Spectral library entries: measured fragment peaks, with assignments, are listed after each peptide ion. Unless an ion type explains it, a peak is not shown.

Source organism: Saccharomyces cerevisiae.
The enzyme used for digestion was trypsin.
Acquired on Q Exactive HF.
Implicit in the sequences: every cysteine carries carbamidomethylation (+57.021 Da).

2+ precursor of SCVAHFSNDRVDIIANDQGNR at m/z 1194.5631
175.119	34	y1
347.138	15	b3
457.214	11	y4-NH3
474.242	100	y4
527.241	16	a5
555.234	37	b5
685.859	8	y12^2
686.363	9	y12^2 isotope
702.301	8	b6
757.328	8	y7-NH3
807.893	9	b14^2
1000.518	43	y9
1018.401	9	b9
1115.541	9	y10
1388.599	46	b12
1914.877	18	b17
1915.891	33	b17 isotope
ID confidence: firm

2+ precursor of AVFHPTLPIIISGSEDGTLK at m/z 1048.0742
147.112	36	y1
171.112	19	b2
294.181	37	PTL-H2O internal
312.192	12	PTL internal
324.228	50	LPI internal
409.244	13	PTLP internal
418.265	52	y4
427.246	100	a4
437.311	13	LPII internal
455.239	82	b4
522.325	13	PTLPI internal
533.294	12	y5
635.327	11	b6-H2O
748.413	13	b7-H2O
766.421	15	b7
806.384	51	y8
893.424	65	y9
976.555	11	b9
1006.501	23	y10
1089.642	14	b10
1119.576	19	y11
1311.710	14	y13-H2O
1329.725	48	y13
1330.725	53	y13 isotope
1640.905	21	y16
ID confidence: firm

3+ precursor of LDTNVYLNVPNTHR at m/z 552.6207
136.076	46	imm(Y)
175.119	24	y1
186.124	13	NV-CO internal
198.087	4	TN-H2O internal
201.123	39	a2
212.103	5	PN internal
214.118	6	NV internal
216.098	27	TN internal
228.134	10	LN internal
229.118	40	b2
239.113	4	TH internal
249.159	12	YL-CO internal
263.138	4	VY internal
277.154	9	YL internal
295.152	6	y2-NH3
312.663	7	y5^2
315.166	12	TNV internal
331.124	7	DTN internal
391.196	7	YLN internal
396.198	3	y3-NH3
413.225	7	y3
430.193	5	DTNV internal
450.209	4	PNTH internal
510.241	6	y4-NH3
527.268	15	y4
543.277	6	b5
607.294	14	y5-NH3
624.321	100	y5
723.389	11	y6
820.404	4	y7-NH3
837.431	24	y7
933.488	3	y8-NH3
950.515	17	y8
1096.547	3	y9-NH3
1113.582	13	y9
ID confidence: firm

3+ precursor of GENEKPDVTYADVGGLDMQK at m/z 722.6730
159.076	22	a2
187.072	24	b2
228.134	22	GGL internal
257.161	23	y2-H2O
258.145	49	y2-NH3
275.172	24	y2
286.139	27	ADV internal
312.155	28	PDV internal
341.182	13	KPD internal
343.161	37	ADVG internal
350.135	20	YAD internal
402.162	10	a4
406.212	37	y3
413.203	13	PDVT internal
430.156	21	b4
440.249	6	KPDV internal
521.238	25	y4
558.254	19	b5
691.345	25	y6
748.366	100	y7
770.332	17	b7
847.437	24	y8
869.396	13	b8
952.435	38	b9-H2O
962.462	28	y9
970.449	37	b9
1033.495	15	y10
ID confidence: firm

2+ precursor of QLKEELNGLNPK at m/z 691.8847
101.071	13	a1
129.102	100	y1-H2O
147.113	40	y1
214.155	25	a2
224.139	20	b2-H2O
226.155	23	y2-H2O
244.165	70	y2
285.156	6	LNG internal
341.181	19	y3-NH3
352.235	4	b3-H2O
358.209	20	y3
528.315	12	y5
625.328	4	y6-NH3
642.356	4	y6
755.441	13	y7
884.480	4	y8
1013.529	16	y9
1141.623	6	y10
ID confidence: firm

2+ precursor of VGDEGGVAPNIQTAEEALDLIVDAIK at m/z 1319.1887
228.134	20	GVA internal
244.092	22	EGG internal
260.197	19	y2
272.123	53	b3
283.140	19	APN internal
285.156	20	GGVA internal
286.139	62	VDA internal
300.155	18	ALD internal
302.097	19	GDE internal
330.128	21	AEE internal
331.235	40	y3
343.161	74	EGGV internal
359.119	23	GDEG internal
399.223	60	IVDA internal
446.259	82	y4
453.246	100	PNIQ internal
487.213	20	a6
497.197	52	b6-H2O
515.208	52	b6
545.329	92	y5
614.277	21	b7
657.319	45	a8
658.411	57	y6
667.303	55	b8-H2O
685.315	21	b8
771.495	73	y7
886.523	82	y8
999.608	55	y9
1070.646	23	y10
1071.645	23	y10 isotope
1328.732	42	y12
1399.773	55	y13
1500.817	61	y14
1611.851	41	y15-NH3
1628.875	21	y15
1953.044	68	y18
1954.055	100	y18 isotope
ID confidence: firm